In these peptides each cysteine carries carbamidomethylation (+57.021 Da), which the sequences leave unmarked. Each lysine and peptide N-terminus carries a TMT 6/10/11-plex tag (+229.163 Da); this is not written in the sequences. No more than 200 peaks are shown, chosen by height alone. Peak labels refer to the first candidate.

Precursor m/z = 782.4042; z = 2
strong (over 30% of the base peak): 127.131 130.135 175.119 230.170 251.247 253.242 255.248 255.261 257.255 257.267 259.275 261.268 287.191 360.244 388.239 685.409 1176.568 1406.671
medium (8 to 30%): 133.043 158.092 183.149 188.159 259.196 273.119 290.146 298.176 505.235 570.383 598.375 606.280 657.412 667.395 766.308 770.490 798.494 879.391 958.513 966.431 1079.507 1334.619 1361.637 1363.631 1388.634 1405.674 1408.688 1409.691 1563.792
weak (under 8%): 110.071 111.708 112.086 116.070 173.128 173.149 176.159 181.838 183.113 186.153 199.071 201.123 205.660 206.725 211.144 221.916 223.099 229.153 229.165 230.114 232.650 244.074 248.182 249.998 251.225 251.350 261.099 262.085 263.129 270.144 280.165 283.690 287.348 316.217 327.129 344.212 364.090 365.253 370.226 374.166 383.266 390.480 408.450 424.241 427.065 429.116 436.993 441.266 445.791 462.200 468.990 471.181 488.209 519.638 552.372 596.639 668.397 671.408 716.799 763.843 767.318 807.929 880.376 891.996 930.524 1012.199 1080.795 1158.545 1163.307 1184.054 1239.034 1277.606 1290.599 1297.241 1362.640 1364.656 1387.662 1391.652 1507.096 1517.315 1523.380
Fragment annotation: reporter ion 130.135, y1 175.119, whole tag 230.170, y10 1176.568, a2 360.244, b5 685.409, reporter ion 127.131, b2 388.239, b1 287.191, b4 598.375, prec 1563.792, y8 966.431, PIS internal 298.176, y9 1079.507, a1 259.196, b5-H2O 667.395, b6 798.494, y2-NH3 273.119, Imm-C(cam) 133.043, b7 958.513, y1-NH3 158.092, a4 570.383, y6 766.308, y4 505.235, y2 290.146, y7 879.391, y5 606.280, a5 657.412, PIS-H2O internal 280.165, y10-H2O 1158.545, a7 930.524, y3-NH3 374.166, y11 1277.606, y4-NH3 488.209, Imm-R-NH3 112.086, b2-H2O 370.226, y6 iso1 767.318, SLCT internal 462.200, b5-H2O iso1 668.397
Putative peptide: GTPISLCTNTDR - 99%
Modifications: only the fixed ones
Chemical formula: C61[13C]4H111N18[15N]O23S
Error: +0.8 ppm
Share of listed intensity explained: 43%
Bonds covered: 10 of 11
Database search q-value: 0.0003
From protein: Uncharacterized protein (MGAL_10B045840, A0A8B6GF40)
Position in protein: 312-323
Taxon: Mytilus galloprovincialis
Neutral mass: 1562.794 Da

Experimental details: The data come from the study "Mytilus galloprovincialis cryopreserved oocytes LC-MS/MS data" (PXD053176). Species of origin: Mytilus galloprovincialis. Conditions of this sample: material: oocytes; multiplexed conditions: seawater control, DMSO 1.5 M, ethylene glycol 1.5 M, each cryoprotectant with flash freezing or monitored slow freezing; fraction: 4. Proteins were cut into peptides with trypsin. For these measurements the instrument was LTQ Orbitrap Elite.